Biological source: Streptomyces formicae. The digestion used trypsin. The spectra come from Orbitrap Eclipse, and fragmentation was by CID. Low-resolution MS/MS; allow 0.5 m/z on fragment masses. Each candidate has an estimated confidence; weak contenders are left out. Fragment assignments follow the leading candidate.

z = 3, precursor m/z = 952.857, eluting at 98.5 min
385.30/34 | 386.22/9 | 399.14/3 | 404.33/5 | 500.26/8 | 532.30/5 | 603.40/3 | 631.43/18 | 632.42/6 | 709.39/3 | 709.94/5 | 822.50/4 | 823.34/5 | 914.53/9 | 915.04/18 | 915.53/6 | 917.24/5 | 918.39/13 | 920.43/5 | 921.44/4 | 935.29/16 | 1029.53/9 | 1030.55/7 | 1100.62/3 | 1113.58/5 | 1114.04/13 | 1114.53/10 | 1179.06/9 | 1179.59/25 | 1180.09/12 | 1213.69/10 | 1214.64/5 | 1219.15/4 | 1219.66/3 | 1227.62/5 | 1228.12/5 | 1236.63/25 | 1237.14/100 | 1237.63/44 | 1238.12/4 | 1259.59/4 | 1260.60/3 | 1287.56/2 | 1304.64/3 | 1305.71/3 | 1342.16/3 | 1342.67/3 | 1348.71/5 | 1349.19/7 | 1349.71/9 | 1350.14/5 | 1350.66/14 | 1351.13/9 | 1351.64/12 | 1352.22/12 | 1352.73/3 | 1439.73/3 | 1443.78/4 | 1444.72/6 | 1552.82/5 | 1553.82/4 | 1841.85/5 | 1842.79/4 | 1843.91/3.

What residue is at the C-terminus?
Arginine [R].

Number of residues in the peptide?
The peptide is 22 residues long.

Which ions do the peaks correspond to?
385.30 -> y_3, 386.22 -> y_3 isotope, 404.33 -> b_1, 500.26 -> y_4, 532.30 -> b_2, 603.40 -> a_3, 631.43 -> b_3, 632.42 -> b_3 isotope, 709.39 -> y_12++, 822.50 -> y_14++, 914.53 -> b_5 or y_16++, 1029.53 -> b_6, 1030.55 -> b_6 isotope, 1100.62 -> b_7, 1114.04 -> y_19++, 1179.59 -> b_18++, 1213.69 -> b_8, 1214.64 -> b_8 isotope, 1237.14 -> b_19++, 1304.64 -> y_11, 1305.71 -> y_11 isotope, 1439.73 -> b_10, 1552.82 -> b_11, 1553.82 -> b_11 isotope

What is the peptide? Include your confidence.
[+304.2071]-VQVPWDALPELPPLERPDDPLR (prob. 0.99)

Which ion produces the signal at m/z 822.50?
The ion at m/z 822.50 is y_14++, corresponding to the last 14 residues (PELPPLERPDDPLR), charge 2+.